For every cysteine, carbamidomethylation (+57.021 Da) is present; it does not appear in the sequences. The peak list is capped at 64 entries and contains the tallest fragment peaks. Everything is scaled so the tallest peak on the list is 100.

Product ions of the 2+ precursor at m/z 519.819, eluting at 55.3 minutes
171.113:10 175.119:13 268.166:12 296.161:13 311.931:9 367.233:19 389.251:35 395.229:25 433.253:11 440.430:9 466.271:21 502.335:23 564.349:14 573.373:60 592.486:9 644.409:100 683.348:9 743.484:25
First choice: [-18.0106]-EAIVAALLTR
Confidence in the match: 75%
Alternative assignments: other (prob. 25%)
Peak labels: 171.113 is int(VA) | 175.119 is y1 | 268.166 is a3 | 296.161 is b3 | 367.233 is a4 | 389.251 is y3 | 395.229 is b4 | 466.271 is b5 | 502.335 is y4 | 573.373 is y5 | 644.409 is y6 | 743.484 is y7

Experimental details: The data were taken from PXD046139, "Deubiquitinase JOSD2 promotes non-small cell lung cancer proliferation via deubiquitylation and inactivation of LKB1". Sample source (organism): Homo sapiens. The sample: material: cell lysate affinity pull-down. Protein digestion was performed with trypsin. Run on Q Exactive Plus, fragmented with HCD.